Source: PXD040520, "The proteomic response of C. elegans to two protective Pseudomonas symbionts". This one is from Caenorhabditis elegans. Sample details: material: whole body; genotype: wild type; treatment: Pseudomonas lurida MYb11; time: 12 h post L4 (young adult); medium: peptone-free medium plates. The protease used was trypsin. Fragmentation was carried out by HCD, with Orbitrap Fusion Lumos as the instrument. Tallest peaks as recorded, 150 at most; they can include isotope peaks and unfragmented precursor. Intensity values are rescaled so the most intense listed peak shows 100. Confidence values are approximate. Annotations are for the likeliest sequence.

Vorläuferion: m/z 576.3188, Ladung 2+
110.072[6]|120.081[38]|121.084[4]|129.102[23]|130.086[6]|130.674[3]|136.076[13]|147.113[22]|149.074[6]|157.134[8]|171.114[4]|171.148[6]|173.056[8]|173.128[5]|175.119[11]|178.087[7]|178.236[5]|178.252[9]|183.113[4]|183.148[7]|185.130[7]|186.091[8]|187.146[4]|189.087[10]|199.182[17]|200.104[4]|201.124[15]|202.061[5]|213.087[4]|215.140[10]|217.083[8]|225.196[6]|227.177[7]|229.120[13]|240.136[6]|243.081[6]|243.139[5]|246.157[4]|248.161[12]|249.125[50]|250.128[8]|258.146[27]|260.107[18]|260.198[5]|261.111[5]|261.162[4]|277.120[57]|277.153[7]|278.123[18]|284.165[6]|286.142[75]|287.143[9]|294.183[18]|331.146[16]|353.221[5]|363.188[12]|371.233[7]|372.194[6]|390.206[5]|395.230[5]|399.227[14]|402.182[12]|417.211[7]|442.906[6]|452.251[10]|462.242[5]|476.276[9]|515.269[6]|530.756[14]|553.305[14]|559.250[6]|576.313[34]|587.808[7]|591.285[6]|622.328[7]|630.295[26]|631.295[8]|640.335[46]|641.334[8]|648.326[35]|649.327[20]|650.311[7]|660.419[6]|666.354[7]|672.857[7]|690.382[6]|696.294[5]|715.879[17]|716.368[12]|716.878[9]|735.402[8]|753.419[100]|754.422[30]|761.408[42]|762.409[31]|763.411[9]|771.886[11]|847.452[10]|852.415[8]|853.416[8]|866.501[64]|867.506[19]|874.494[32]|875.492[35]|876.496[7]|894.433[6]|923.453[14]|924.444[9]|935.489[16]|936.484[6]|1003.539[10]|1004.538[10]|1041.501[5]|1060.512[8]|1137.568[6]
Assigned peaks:
- 147.11: y1 +K
- 248.16: y2 +T
- 395.23: y3 +F
- 452.25: y4 +G
- 553.31: y5 +T
- 277.15: y5^2
- 640.34: y6 +S
- 753.42: y7 +L
- 866.50: y8 +I
- 173.06: b2 +DG
- 286.14: b3 +L
- 399.23: b4 +I
- 129.10: y1-H2O
- 130.09: y1-NH3
- 622.33: y6-H2O
- 735.40: y7-H2O
- 258.15: a3
- 371.23: a4
- 120.08: immonium F
- 121.08: immonium F+i
- 287.14: b3+i
- 641.33: y6+i
- 754.42: y7+i
- 867.51: y8+i
Call: DGLILSTGFTK
Assignment confidence: almost certain
Mods: none
Intensity explained: 35%
Protein's organism: Caenorhabditis elegans
Order not fixed by the main ion series: D1-G2